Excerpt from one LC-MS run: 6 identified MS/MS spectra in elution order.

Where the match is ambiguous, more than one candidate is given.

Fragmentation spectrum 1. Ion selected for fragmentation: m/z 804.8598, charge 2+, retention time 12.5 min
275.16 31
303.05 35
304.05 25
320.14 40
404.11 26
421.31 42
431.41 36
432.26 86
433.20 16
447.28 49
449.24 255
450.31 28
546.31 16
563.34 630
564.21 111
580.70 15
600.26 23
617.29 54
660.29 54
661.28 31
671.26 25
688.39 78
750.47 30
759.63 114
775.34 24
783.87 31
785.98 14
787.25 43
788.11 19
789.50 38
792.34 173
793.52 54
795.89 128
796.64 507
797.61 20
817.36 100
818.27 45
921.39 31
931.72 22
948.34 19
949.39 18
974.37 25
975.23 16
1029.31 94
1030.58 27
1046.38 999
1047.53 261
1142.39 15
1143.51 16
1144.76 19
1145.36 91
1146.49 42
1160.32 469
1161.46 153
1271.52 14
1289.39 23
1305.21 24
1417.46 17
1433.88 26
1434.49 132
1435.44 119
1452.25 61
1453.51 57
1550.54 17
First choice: RYEPAAEGGDVC[Carbamidomethyl]ER
Est. probability: 99%
What each peak is:
275.16 31 none
303.05 35 b2-NH3
304.05 25 none
320.14 40 b2
404.11 26 none
421.31 42 a3
431.41 36 none
432.26 86 b3-NH3
433.20 16 b3-NH3 isotope
447.28 49 y3-NH3
449.24 255 b3
450.31 28 b3 isotope
546.31 16 none
563.34 630 y4
564.21 111 y4 isotope
580.70 15 none
600.26 23 b5-NH3
617.29 54 b5
660.29 54 none
661.28 31 none
671.26 25 b6-NH3
688.39 78 b6
750.47 30 none
759.63 114 none
775.34 24 y7-NH3
783.87 31 none
785.98 14 none
787.25 43 none
788.11 19 none
789.50 38 a7
792.34 173 y7
793.52 54 y7 isotope
795.89 128 parent-H2O++
796.64 507 parent-NH3++
797.61 20 none
817.36 100 b7
818.27 45 b7 isotope
921.39 31 y8
931.72 22 none
948.34 19 none
949.39 18 none
974.37 25 y9-H2O
975.23 16 y9-H2O isotope
1029.31 94 b10-NH3
1030.58 27 none
1046.38 999 b10
1047.53 261 b10 isotope
1142.39 15 none
1143.51 16 none
1144.76 19 none
1145.36 91 b11
1146.49 42 b11 isotope
1160.32 469 y11
1161.46 153 y11 isotope
1271.52 14 y12-H2O
1289.39 23 y12
1305.21 24 none
1417.46 17 none
1433.88 26 none
1434.49 132 b13
1435.44 119 b13 isotope
1452.25 61 none
1453.51 57 none
1550.54 17 none

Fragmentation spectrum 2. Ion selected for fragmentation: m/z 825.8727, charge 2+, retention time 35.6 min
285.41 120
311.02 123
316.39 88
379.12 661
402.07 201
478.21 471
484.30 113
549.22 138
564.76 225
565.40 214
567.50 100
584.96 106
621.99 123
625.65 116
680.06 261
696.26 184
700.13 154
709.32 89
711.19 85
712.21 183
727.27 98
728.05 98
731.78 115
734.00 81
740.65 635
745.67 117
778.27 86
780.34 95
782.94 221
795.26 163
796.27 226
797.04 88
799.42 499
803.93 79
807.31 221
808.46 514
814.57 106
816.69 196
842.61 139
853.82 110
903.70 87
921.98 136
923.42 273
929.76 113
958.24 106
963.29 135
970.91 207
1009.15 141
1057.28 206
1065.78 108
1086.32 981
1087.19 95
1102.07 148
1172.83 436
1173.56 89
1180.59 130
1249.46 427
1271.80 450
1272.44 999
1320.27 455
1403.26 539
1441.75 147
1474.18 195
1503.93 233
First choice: GIC[Carbamidomethyl]AYYDQMAVMTK
Est. probability: 99%
What each peak is:
285.41 120 none
311.02 123 none
316.39 88 none
379.12 661 y3
402.07 201 b4
478.21 471 y4
484.30 113 none
549.22 138 y5
564.76 225 none
565.40 214 none
567.50 100 none
584.96 106 none
621.99 123 none
625.65 116 none
680.06 261 y6
696.26 184 none
700.13 154 a6
709.32 89 none
711.19 85 none
712.21 183 none
727.27 98 none
728.05 98 b6
731.78 115 none
734.00 81 none
740.65 635 y12++
745.67 117 none
778.27 86 none
780.34 95 none
782.94 221 none
795.26 163 none
796.27 226 none
797.04 88 none
799.42 499 none
803.93 79 none
807.31 221 none
808.46 514 y7
814.57 106 none
816.69 196 parent-H2O++
842.61 139 none
853.82 110 none
903.70 87 none
921.98 136 none
923.42 273 y8
929.76 113 none
958.24 106 none
963.29 135 none
970.91 207 none
1009.15 141 none
1057.28 206 none
1065.78 108 none
1086.32 981 y9
1087.19 95 y9 isotope
1102.07 148 none
1172.83 436 none
1173.56 89 b10
1180.59 130 none
1249.46 427 y10
1271.80 450 none
1272.44 999 b11
1320.27 455 y11
1403.26 539 b12
1441.75 147 none
1474.18 195 none
1503.93 233 none

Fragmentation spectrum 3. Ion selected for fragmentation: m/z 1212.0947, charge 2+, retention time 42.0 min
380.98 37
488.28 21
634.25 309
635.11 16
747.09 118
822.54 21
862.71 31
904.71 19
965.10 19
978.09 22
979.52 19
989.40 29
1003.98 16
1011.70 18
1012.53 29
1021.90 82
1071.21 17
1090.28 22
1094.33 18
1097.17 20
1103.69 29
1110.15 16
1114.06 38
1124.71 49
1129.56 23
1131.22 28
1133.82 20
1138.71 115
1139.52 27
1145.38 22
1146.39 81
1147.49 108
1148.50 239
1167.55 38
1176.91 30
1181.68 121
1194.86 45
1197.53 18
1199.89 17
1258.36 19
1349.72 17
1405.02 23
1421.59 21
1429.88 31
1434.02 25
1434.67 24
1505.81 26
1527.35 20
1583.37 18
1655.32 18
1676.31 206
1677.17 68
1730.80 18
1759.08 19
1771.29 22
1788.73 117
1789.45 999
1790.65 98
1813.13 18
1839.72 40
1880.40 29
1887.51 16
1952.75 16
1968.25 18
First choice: GTLLMENDSDETKEILPGVYAGA
Est. probability: 90%
What each peak is:
380.98 37 y4
488.28 21 none
634.25 309 y7
635.11 16 y7 isotope
747.09 118 y8
822.54 21 none
862.71 31 none
904.71 19 none
965.10 19 none
978.09 22 none
979.52 19 none
989.40 29 y10
1003.98 16 none
1011.70 18 none
1012.53 29 none
1021.90 82 b19++
1071.21 17 none
1090.28 22 none
1094.33 18 none
1097.17 20 none
1103.69 29 none
1110.15 16 none
1114.06 38 none
1124.71 49 none
1129.56 23 none
1131.22 28 none
1133.82 20 none
1138.71 115 b21++
1139.52 27 none
1145.38 22 none
1146.39 81 none
1147.49 108 none
1148.50 239 none
1167.55 38 b22++
1176.91 30 none
1181.68 121 none
1194.86 45 none
1197.53 18 none
1199.89 17 none
1258.36 19 none
1349.72 17 none
1405.02 23 none
1421.59 21 none
1429.88 31 none
1434.02 25 none
1434.67 24 b13
1505.81 26 none
1527.35 20 none
1583.37 18 none
1655.32 18 none
1676.31 206 b15
1677.17 68 b15 isotope
1730.80 18 none
1759.08 19 none
1771.29 22 none
1788.73 117 none
1789.45 999 b16
1790.65 98 none
1813.13 18 none
1839.72 40 none
1880.40 29 none
1887.51 16 none
1952.75 16 none
1968.25 18 none

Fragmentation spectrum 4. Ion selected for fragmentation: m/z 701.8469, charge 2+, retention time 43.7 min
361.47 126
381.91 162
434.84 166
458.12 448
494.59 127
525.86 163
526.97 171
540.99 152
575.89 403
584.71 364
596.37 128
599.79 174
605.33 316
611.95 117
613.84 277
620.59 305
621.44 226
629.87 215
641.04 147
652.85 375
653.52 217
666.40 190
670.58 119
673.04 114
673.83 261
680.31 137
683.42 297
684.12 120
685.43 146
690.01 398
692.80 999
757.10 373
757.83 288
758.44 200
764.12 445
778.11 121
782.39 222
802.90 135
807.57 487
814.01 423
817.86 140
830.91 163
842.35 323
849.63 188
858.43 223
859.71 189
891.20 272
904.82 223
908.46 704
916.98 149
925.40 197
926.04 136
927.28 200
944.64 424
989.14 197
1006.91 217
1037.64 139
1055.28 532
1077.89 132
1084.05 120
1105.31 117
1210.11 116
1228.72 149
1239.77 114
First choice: YALFTGEYPWR
Est. probability: 99%
What each peak is:
361.47 126 none
381.91 162 none
434.84 166 none
458.12 448 y3
494.59 127 none
525.86 163 none
526.97 171 none
540.99 152 none
575.89 403 none
584.71 364 y9++
596.37 128 b5
599.79 174 none
605.33 316 none
611.95 117 none
613.84 277 none
620.59 305 y10++
621.44 226 none
629.87 215 none
641.04 147 none
652.85 375 none
653.52 217 b6
666.40 190 none
670.58 119 none
673.04 114 none
673.83 261 none
680.31 137 none
683.42 297 none
684.12 120 none
685.43 146 none
690.01 398 none
692.80 999 parent-H2O++
757.10 373 none
757.83 288 none
758.44 200 none
764.12 445 none
778.11 121 none
782.39 222 b7
802.90 135 none
807.57 487 y6
814.01 423 none
817.86 140 none
830.91 163 none
842.35 323 none
849.63 188 none
858.43 223 none
859.71 189 none
891.20 272 none
904.82 223 none
908.46 704 y7
916.98 149 none
925.40 197 none
926.04 136 none
927.28 200 none
944.64 424 none
989.14 197 none
1006.91 217 none
1037.64 139 none
1055.28 532 y8
1077.89 132 none
1084.05 120 none
1105.31 117 none
1210.11 116 none
1228.72 149 b10
1239.77 114 y10

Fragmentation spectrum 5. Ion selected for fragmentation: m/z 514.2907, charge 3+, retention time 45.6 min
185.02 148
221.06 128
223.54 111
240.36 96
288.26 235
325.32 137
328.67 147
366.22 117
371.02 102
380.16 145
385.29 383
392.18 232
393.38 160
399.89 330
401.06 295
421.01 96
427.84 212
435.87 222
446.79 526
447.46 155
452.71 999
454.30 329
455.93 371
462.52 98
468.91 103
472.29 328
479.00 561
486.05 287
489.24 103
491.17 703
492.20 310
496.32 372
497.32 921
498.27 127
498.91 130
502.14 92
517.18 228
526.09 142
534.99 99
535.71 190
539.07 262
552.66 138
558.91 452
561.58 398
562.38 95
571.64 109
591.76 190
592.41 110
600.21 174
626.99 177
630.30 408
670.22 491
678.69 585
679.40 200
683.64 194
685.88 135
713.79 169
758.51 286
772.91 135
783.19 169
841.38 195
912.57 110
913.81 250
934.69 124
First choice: IAPADAMLQASAILR
Est. probability: 99%
What each peak is:
185.02 148 b2
221.06 128 none
223.54 111 none
240.36 96 none
288.26 235 y2
325.32 137 none
328.67 147 none
366.22 117 none
371.02 102 none
380.16 145 none
385.29 383 none
392.18 232 b8++
393.38 160 none
399.89 330 none
401.06 295 none
421.01 96 none
427.84 212 none
435.87 222 none
446.79 526 none
447.46 155 none
452.71 999 none
454.30 329 y4-H2O
455.93 371 b9++
462.52 98 none
468.91 103 none
472.29 328 y4
479.00 561 none
486.05 287 none
489.24 103 none
491.17 703 none
492.20 310 none
496.32 372 none
497.32 921 none
498.27 127 none
498.91 130 none
502.14 92 none
517.18 228 none
526.09 142 none
534.99 99 none
535.71 190 none
539.07 262 b6
552.66 138 none
558.91 452 none
561.58 398 none
562.38 95 none
571.64 109 none
591.76 190 none
592.41 110 none
600.21 174 none
626.99 177 none
630.30 408 y6
670.22 491 b7
678.69 585 y13++
679.40 200 none
683.64 194 none
685.88 135 none
713.79 169 none
758.51 286 y7
772.91 135 none
783.19 169 b8
841.38 195 none
912.57 110 none
913.81 250 none
934.69 124 none

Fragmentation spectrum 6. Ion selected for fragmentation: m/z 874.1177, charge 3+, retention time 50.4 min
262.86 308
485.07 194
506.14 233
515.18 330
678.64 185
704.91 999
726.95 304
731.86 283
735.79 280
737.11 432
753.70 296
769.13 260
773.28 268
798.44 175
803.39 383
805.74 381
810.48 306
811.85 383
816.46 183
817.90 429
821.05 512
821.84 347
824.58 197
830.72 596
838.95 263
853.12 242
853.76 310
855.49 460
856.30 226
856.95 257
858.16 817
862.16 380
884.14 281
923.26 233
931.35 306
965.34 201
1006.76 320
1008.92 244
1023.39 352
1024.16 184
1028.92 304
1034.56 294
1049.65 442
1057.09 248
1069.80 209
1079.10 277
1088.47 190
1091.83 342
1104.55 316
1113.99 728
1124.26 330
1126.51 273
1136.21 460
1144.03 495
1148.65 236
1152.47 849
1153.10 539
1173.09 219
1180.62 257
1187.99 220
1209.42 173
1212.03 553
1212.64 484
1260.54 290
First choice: TQAGPGLELMDVPMPEVGPNDVLIK
Est. probability: 90%
What each peak is:
262.86 308 none
485.07 194 none
506.14 233 none
515.18 330 none
678.64 185 none
704.91 999 y13++
726.95 304 none
731.86 283 none
735.79 280 none
737.11 432 none
753.70 296 none
769.13 260 none
773.28 268 none
798.44 175 y7
803.39 383 none
805.74 381 none
810.48 306 none
811.85 383 y15++
816.46 183 none
817.90 429 none
821.05 512 none
821.84 347 none
824.58 197 none
830.72 596 none
838.95 263 none
853.12 242 none
853.76 310 none
855.49 460 y8
856.30 226 y8 isotope
856.95 257 none
858.16 817 none
862.16 380 none
884.14 281 none
923.26 233 none
931.35 306 none
965.34 201 none
1006.76 320 none
1008.92 244 none
1023.39 352 none
1024.16 184 none
1028.92 304 none
1034.56 294 none
1049.65 442 none
1057.09 248 none
1069.80 209 none
1079.10 277 none
1088.47 190 none
1091.83 342 none
1104.55 316 none
1113.99 728 none
1124.26 330 none
1126.51 273 none
1136.21 460 none
1144.03 495 none
1148.65 236 none
1152.47 849 none
1153.10 539 none
1173.09 219 none
1180.62 257 y11
1187.99 220 none
1209.42 173 none
1212.03 553 none
1212.64 484 b12
1260.54 290 y24++

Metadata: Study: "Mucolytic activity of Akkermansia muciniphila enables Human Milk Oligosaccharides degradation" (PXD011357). The sample originates from Akkermansia muciniphila ATCC BAA-835. Sample details: strain: Muc T (ATCC BAA-835); material: cells; genotype: wild type; medium: basal medium with 0.5% purified mucin; time: 15 h. Enzyme used for proteolysis: trypsin. Recorded with CID fragmentation (instrument: LTQ Orbitrap). Fragment m/z values are accurate only to about 0.5.